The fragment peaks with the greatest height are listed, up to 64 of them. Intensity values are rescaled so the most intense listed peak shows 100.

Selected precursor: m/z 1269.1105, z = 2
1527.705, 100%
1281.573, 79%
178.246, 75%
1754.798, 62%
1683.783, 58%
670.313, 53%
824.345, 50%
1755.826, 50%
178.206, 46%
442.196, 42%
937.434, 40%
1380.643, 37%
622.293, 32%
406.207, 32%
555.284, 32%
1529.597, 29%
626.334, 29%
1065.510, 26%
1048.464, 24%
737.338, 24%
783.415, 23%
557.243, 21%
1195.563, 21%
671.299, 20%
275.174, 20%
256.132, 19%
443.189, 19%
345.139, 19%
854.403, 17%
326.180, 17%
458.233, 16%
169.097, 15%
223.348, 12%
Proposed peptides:
  IDPASGEIAGVFVSEQLSDTDMGAK | strong
Modifications: none
Molecular formula: C108H173N27O41S
Theoretical neutral mass: 2536.2003 Da
Intensity explained: 62%
Cleavages seen: 11 of 24
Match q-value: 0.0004
Source protein: Uncharacterized protein (I4F81_007518, A0ACC3C4B0)
Protein positions: 532-556
Measured neutral mass: 2536.206 Da
Order not fixed by the main ion series: I1-E7, G10-V11, S14-Q16, S18-D19, T20-D21, G23-K25
Fragment ions: int(PA) 169.097, int(PAS) 256.132, y3 275.174, int(SEQ) 345.139, y4 406.207, int(PASGE) 442.196, int(PASGEI) 555.284, y6 622.293, b7 670.313, y8 824.345, y9 937.434, y10-NH3 1048.464, y12 1281.573, y13 1380.643, y14 1527.705, y16 1683.783, y17 1754.798

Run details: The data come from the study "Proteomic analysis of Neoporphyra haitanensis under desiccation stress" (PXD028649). Sample from Pyropia haitanensis. Experimental condition: material: thalli; treatment: desiccation to 5% relative water content. The protein sample was treated with trypsin for digestion. Instrument: Orbitrap Fusion Lumos; fragmentation: HCD.